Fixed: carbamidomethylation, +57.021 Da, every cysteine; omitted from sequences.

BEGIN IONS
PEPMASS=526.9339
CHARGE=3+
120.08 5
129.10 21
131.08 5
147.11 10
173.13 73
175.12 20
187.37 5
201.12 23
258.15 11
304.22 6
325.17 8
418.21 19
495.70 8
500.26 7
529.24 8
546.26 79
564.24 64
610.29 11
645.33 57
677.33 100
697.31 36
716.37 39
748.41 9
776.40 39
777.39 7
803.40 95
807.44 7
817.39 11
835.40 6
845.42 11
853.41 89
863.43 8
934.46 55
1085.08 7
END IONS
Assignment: YRDEIVSAVQNER [0.99]
Molecular formula: C66H107N21O24
Error: +0.1 ppm
Explained intensity: 63%
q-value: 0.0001
Source protein: Probable ATP-dependent RNA helicase DHX34 isoform X1 (LOC113503385, A0A7E5WK97)
Position in protein: 177-189
Precursor neutral mass: 1577.780 Da
Order taken from the database: Y1-E4, N11-E12
Ions assigned:
| m/z | ion |
|---|---|
| 677.33 | b5+ |
| 803.40 | y7+ |
| 546.26 | y4+ |
| 564.24 | b4+ |
| 645.33 | y5+ |
| 934.46 | b8+ |
| 716.37 | y6+ |
| 776.40 | b6+ |
| 175.12 | y1+ |
| 418.21 | y3+ |
| 258.15 | internal-VSA |
| 845.42 | b7-H2O+ |
| 529.24 | y4-NH3+ |
| 863.43 | b7+ |

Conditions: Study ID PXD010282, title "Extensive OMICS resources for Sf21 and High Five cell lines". Species in the dataset: Spodoptera frugiperda and Trichoplusia ni. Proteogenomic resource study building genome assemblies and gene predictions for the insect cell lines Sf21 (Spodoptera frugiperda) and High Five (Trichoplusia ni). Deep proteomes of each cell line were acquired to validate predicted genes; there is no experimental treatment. Conditions of this sample: strain: High Five; material: cells; extract: tryptic peptides, high pH reversed-phase prefractionated; method: MaxQuant Andromeda peak list, HCD FTMS. Proteins were digested with trypsin. Fragment peaks have been charge-reduced to 1+ wherever their charge could be determined.